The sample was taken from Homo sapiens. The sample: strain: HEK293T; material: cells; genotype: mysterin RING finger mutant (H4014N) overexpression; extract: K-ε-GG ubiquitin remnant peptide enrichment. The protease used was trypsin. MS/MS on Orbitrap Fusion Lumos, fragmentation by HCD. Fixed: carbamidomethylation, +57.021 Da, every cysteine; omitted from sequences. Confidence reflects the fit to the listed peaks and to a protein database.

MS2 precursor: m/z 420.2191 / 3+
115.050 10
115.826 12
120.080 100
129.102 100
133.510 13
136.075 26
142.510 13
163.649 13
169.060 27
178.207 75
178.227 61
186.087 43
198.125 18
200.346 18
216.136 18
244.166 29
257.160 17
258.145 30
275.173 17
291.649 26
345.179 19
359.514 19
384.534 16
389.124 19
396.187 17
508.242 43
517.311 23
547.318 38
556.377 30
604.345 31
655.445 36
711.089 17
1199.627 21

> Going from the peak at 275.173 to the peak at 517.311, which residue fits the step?
Taking the difference yields 242.138, in agreement with lysine (K) with a diglycine remnant of ubiquitin, residue mass 242.138.

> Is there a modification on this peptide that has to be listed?
Yes. What should be reported: a diglycine remnant of ubiquitin on K7.

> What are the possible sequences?
SKEYFSK(gg)QK (secure, 99%)

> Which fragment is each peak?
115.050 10 unknown
115.826 12 unknown
120.080 100 F immonium
129.102 100 y1-H2O+
133.510 13 unknown
136.075 26 Y immonium
142.510 13 unknown
163.649 13 unknown
169.060 27 unknown
178.207 75 unknown
178.227 61 unknown
186.087 43 unknown
198.125 18 b2-H2O+
200.346 18 unknown
216.136 18 b2+
244.166 29 unknown
257.160 17 y2-H2O+
258.145 30 y2-NH3+
275.173 17 y2+
291.649 26 unknown
345.179 19 b3+
359.514 19 unknown
384.534 16 unknown
389.124 19 unknown
396.187 17 unknown
508.242 43 b4+
517.311 23 y3+
547.318 38 unknown
556.377 30 unknown
604.345 31 y4+
655.445 36 unknown
711.089 17 unknown
1199.627 21 unknown

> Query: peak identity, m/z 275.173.
The ion observed at m/z 275.173 is y2+. It represents the last 2 residues (QK), charge 1+.

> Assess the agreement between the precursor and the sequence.
The expected m/z is 420.2191, making the error +0.1 ppm.